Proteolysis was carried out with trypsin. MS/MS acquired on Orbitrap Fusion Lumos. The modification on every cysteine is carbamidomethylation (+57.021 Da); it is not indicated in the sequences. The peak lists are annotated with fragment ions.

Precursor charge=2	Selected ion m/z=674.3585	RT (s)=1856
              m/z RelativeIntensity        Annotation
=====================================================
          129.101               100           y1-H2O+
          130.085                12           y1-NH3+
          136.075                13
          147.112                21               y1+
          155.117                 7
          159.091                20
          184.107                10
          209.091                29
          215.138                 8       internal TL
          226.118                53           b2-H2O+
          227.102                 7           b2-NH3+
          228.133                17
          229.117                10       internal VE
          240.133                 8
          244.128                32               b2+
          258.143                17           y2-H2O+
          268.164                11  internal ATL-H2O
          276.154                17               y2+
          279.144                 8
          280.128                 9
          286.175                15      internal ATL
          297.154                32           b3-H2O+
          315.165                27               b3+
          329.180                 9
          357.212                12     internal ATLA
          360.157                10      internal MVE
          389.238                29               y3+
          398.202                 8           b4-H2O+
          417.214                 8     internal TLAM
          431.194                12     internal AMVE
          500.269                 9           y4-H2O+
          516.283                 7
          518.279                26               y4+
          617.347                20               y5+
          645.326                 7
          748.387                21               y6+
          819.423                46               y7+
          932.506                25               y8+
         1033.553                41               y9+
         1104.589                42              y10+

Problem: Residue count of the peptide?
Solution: Number of residues: 12.

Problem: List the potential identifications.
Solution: DKATLAMVELEK
Posterior probability: 0.99

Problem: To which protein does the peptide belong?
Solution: Aspartate kinase (Fjoh_1494, A5FJU6), residues 352 to 363.

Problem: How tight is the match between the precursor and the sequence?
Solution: Against the calculated m/z of 674.3631, the error is -6.8 ppm.